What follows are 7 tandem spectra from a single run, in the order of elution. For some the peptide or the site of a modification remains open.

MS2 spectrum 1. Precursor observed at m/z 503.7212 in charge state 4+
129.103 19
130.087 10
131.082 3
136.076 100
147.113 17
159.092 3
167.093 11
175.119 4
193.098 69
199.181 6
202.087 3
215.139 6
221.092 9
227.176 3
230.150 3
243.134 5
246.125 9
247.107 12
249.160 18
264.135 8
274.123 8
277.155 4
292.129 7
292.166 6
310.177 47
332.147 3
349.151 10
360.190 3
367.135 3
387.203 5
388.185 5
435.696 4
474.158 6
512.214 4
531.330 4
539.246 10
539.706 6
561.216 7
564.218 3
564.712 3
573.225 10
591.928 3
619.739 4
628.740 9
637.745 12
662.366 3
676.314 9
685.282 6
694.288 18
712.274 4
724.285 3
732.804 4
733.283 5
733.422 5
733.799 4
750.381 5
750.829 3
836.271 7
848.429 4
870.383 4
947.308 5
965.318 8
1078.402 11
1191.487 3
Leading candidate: GYQYILEC[Carbamidomethyl]DH[Carbamidomethyl]HGGDYK
Confidence in the match: more likely than not
Alternatives: GYQYILEC[Carbamidomethyl]DHH[Carbamidomethyl]GGDYK [less likely]
Ion assignments under the best match: Y immonium at 136.076, a2 at 193.098, y2 at 310.177, y1-H2O at 129.103, YI-CO internal at 249.160, y11 2+ at 694.288, y1 at 147.113, y10 2+ at 637.745, y1-NH3 at 130.087, y9 2+ at 573.225, b3 at 349.151, y5 at 539.246, y10-H2O 2+ at 628.740, b2 at 221.092, YQ-CO internal at 264.135, YQ internal at 292.129, LE-CO internal at 215.139, y2-H2O at 292.166, IL-CO internal at 199.181, y11-H2O 2+ at 685.282, LE internal at 243.134, y7 at 870.383, YI internal at 277.155, y7 2+ at 435.696, b4 at 512.214, HGGD internal at 367.135, y9-H2O 2+ at 564.218, y9-NH3 2+ at 564.712, y12 2+ at 750.829, IL internal at 227.176, H[Carbamidomethyl]H internal at 332.147

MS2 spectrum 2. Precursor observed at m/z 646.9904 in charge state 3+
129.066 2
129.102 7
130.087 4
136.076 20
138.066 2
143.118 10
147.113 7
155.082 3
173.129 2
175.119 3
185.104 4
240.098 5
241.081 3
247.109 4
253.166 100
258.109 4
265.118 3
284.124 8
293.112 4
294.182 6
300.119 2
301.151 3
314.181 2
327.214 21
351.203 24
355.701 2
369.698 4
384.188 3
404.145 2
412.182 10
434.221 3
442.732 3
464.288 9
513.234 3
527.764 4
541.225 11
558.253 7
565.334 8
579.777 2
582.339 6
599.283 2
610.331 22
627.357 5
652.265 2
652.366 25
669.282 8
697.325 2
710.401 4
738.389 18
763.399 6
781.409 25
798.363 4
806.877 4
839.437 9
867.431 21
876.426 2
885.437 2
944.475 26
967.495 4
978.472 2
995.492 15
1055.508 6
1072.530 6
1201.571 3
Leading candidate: [Carbamidomethyl]-IRPGEQEQYESTIGFK
Confidence in the match: more likely than not
Ion assignments: y8 at 944.475, y7 at 781.409, y6 at 652.366, y3 at 351.203, b5 at 610.331, b2 at 327.214, b7 at 867.431, Y immonium at 136.076, b6 at 738.389, b8 at 995.492, PGEQE internal at 541.225, PGEQ internal at 412.182, a1 at 143.118, y4 at 464.288, a7 at 839.437, PGEQEQ internal at 669.282, PGE internal at 284.124, y5 at 565.334, y1-H2O at 129.102, y1 at 147.113, y9 at 1072.530, y2 at 294.182, y7-H2O at 763.399, a5 at 582.339, y9-NH3 at 1055.508, EQ-H2O internal at 240.098, b6 2+ at 369.698, a8 at 967.495, y1-NH3 at 130.087, y14-NH3 2+ at 798.363, y14 2+ at 806.877, EQ internal at 258.109, YE internal at 293.112, y9-H2O 2+ at 527.764, YE-CO internal at 265.118, y10 at 1201.571, PG internal at 155.082, b7 2+ at 434.221, b8-NH3 at 978.472, b9 2+ at 579.777

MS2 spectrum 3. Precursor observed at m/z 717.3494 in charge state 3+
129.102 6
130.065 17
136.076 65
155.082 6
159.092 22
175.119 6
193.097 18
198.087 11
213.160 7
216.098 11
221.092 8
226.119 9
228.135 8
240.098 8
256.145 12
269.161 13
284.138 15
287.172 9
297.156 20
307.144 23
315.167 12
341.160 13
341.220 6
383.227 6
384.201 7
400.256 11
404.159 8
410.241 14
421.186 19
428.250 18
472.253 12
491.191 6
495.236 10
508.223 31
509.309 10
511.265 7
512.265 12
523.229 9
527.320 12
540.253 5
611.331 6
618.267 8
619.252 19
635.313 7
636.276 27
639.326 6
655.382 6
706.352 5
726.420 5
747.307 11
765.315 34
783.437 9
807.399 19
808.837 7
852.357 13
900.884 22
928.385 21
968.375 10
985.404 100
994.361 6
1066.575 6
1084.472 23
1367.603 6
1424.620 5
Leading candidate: none found

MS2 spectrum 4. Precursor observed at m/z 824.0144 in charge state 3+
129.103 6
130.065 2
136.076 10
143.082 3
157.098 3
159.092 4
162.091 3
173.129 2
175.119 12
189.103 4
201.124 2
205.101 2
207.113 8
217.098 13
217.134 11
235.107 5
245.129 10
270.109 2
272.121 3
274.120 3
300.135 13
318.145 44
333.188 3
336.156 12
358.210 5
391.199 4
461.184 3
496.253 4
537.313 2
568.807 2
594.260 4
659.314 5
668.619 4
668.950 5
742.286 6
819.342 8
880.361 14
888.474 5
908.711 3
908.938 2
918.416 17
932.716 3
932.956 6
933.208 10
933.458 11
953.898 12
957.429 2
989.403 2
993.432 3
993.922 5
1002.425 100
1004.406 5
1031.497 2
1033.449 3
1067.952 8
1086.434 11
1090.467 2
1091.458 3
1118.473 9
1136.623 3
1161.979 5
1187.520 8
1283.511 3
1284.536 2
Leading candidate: none found

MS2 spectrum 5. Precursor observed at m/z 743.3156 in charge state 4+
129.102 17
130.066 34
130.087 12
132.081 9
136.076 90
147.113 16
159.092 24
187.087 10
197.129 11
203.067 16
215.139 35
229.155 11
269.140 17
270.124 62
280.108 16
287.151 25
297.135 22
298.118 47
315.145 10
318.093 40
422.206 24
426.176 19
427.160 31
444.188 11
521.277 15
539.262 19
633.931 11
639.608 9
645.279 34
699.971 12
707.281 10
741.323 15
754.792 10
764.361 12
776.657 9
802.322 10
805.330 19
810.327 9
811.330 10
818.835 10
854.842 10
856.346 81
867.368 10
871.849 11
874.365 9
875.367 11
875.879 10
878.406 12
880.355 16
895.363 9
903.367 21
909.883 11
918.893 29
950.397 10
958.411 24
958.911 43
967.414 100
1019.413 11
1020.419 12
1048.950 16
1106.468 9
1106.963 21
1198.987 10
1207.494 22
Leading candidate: QWEISDDYPSLQAMGWFNNEVGSMK, carrying a calcium ion in place of two protons (+37.947 Da) at an undetermined site
Confidence in the match: highly likely
Ion assignments: y17 2+ at 967.414, Y immonium at 136.076, b7-H2O at 856.346, b2-NH3 at 298.118, y17-NH3 2+ at 958.911, SDD internal at 318.093, b3-NH3 at 427.160, y16 2+ at 918.893, a2 at 287.151, y4 at 422.206, y17-H2O 2+ at 958.411, W immonium at 159.092, b2-H2O at 297.135, y21 2+ at 1207.494, y19 2+ isotope at 1106.963, b3-H2O at 426.176, b4-H2O at 539.262, y1-H2O at 129.102, y1 at 147.113, y18 2+ at 1048.950, SD internal at 203.067, y5 at 521.277, b6-H2O at 741.323, y1-NH3 at 130.087, b8-H2O isotope at 1020.419, b3 at 444.188, y16-H2O 2+ at 909.883, y15 2+ at 875.367, b8-H2O at 1019.413, y14 2+ at 818.835, y13 2+ at 754.792, b2 at 315.145, y21-NH3 2+ at 1198.987, y7 at 802.322, y19 2+ at 1106.468, b7 at 874.365, y14-NH3 2+ at 810.327

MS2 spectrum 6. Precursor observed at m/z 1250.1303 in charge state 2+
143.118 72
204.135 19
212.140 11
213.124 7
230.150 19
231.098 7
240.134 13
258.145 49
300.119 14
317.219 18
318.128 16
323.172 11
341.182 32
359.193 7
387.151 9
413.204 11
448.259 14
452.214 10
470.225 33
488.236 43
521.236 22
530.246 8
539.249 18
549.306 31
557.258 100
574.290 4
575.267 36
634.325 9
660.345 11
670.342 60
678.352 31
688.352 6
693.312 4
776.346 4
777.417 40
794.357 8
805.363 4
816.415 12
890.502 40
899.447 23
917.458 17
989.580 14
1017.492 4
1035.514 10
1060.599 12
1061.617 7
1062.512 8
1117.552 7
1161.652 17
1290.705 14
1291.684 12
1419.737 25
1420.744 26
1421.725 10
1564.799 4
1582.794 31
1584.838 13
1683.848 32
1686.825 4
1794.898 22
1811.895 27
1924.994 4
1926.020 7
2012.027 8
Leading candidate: [Carbamidomethyl]-ISTESIQTYEETAVIVETMIGK
Confidence in the match: more likely than not
Ion assignments: b5-H2O at 557.258, a1 at 143.118, b6-H2O at 670.342, b2 at 258.145, b4 at 488.236, y8 at 890.502, y7 at 777.417, b5 at 575.267, b4-H2O at 470.225, b3-H2O at 341.182, y15 at 1683.848, y5 at 549.306, y14 at 1582.794, y6 at 678.352, y16 at 1811.895, y13 isotope at 1420.744, y13 at 1419.737, b8-H2O at 899.447, y16-NH3 at 1794.898, a2 at 230.150, y2 at 204.135, y3 at 317.219, b8 at 917.458, y11 at 1161.652, STE internal at 318.128, y4 at 448.259, STE-H2O internal at 300.119, y9 at 989.580, y12 at 1290.705, b2-H2O at 240.134, b7 at 816.415, y10 at 1060.599, y6-H2O at 660.345, y18 at 2012.027, b9-H2O at 1062.512, b3 at 359.193, TE internal at 231.098, b6 at 688.352, y17 at 1924.994, y14-H2O at 1564.799

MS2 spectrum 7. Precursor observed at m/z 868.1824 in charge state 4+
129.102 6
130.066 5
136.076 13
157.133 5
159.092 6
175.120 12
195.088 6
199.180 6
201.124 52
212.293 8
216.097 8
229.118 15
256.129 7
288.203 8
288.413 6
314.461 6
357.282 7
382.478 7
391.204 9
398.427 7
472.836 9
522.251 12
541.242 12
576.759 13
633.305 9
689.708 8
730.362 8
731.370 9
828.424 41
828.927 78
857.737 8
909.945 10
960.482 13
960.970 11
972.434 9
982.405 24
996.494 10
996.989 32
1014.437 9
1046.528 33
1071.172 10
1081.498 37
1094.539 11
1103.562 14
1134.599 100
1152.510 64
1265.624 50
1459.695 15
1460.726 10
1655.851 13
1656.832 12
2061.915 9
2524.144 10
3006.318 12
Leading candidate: DLGGSSAATEAVAILTATYPVGHMPYGWLTEIR + a sodium ion in place of a proton (+21.982 Da) (site open)
Confidence in the match: about even
Ion assignments: y9 at 1134.599, y14 2+ isotope at 828.927, b13 at 1152.510, a2 at 201.124, y10 at 1265.624, y14 2+ at 828.424, b12 at 1081.498, y18 2+ at 1046.528, b11 at 982.405, y12 at 1459.695, b2 at 229.118, Y immonium at 136.076, y14 at 1655.851, y16 2+ at 960.482, PVGHM internal at 522.251, y1 at 175.120, y19-NH3 2+ at 1094.539, y15 2+ at 909.945, y2 at 288.203, y12 2+ at 730.362, GH internal at 195.088, W immonium at 159.092

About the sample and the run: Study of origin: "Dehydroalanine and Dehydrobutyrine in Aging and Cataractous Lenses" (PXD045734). In terms of species, the sample is from Homo sapiens. Sample conditions: material: lens fiber cells; extract: urea-insoluble fraction. Proteolysis was carried out with trypsin. Instrument: Q Exactive (fragmentation by HCD).